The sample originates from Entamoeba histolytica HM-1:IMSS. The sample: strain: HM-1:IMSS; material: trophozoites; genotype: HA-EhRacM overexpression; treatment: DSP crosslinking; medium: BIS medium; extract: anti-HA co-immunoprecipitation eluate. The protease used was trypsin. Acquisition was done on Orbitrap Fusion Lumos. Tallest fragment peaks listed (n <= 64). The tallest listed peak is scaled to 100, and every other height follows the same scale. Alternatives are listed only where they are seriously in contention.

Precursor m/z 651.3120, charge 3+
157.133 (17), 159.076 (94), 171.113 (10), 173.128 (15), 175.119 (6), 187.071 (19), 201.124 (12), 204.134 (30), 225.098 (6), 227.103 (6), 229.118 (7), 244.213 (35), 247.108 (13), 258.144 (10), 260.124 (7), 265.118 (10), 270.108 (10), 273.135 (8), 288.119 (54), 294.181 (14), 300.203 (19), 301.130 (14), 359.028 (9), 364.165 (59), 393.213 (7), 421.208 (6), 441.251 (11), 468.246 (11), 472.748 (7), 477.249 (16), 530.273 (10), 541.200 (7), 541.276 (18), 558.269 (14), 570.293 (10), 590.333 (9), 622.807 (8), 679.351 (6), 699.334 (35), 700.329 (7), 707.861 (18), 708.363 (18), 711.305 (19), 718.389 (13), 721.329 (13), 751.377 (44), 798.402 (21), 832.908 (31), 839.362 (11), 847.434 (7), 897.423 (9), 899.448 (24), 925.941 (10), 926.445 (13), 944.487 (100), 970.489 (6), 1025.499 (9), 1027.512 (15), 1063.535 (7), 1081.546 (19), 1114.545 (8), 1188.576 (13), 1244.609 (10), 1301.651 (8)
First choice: TGEYSGLYHPEQLIC(cam)GK [0.99]
Mods: carbamidomethylation on C15 | Theoretical neutral mass: 1950.9146 Da | Share of listed intensity explained: 63% | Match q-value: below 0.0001 | Species: Entamoeba histolytica | Stretches of unproven order: G16-K17
Peak identities: y(8) 944.487, b(2) 159.076, y(3) 364.165, b(3) 288.119, y(13)²⁺ 751.377, y(14)²⁺ 832.908, y(2) 204.134, y(9) 1081.546, internal GE 187.071, y(12)²⁺ 13C 708.363, y(9)²⁺ 541.276, y(12)²⁺ 707.861, y(4) 477.249, internal YH 301.130, y(16)²⁺ 13C 926.445, y(6) 718.389, internal PEQL 468.246, internal GL 171.113, y(16)²⁺ 925.941, y(10) 1244.609, b(3)-H2O 270.108, internal SGL 258.144, y(5) 590.333, y(15)²⁺ 897.423, y(10)²⁺ 622.807, internal YH-CO 273.135, y(7) 847.434, a(3) 260.124, y(8)²⁺ 472.748, y(9)-H2O 1063.535, internal PE 227.103, internal YSGL 421.208, y(11)²⁺ 679.351